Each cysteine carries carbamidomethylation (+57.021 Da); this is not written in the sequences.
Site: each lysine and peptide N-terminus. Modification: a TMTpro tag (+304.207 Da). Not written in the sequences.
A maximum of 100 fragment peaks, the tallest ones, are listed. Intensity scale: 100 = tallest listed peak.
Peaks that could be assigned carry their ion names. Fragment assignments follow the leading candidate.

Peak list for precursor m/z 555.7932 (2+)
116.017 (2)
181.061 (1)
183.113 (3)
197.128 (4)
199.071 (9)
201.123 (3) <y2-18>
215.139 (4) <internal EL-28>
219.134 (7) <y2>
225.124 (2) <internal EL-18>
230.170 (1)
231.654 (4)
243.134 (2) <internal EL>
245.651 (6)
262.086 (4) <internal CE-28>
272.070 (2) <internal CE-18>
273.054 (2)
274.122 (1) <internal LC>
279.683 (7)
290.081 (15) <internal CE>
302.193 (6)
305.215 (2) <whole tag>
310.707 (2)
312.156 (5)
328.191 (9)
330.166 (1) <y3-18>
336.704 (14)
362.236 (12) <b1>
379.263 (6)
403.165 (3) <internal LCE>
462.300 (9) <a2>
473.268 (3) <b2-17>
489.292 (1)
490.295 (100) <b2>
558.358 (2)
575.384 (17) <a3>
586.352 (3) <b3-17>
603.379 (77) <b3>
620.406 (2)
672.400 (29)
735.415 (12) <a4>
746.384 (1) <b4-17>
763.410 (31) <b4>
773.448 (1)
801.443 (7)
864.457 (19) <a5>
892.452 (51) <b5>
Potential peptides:
1. GQLCELS, probability 0.98
Elemental formula: C40[13C]7H80N10[15N]2O16S | Calculated monoisotopic mass: 1109.5712 Da | Error: +0.6 ppm | Bond coverage: 5 of 6 | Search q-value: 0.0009 | Protein: Protein arginine N-methyltransferase 1 (Prmt1, Q9JIF0) | Measured neutral mass: 1109.572 Da | Order taken from the database: L6-S7

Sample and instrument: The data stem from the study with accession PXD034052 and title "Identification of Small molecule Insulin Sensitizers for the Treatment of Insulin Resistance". Sample from Mus musculus. The sample: multiplex: pooled TMTpro-16plex channels of mixed experimental conditions. The enzyme used for digestion was trypsin. Mass spectrometer Orbitrap Eclipse, fragmentation HCD.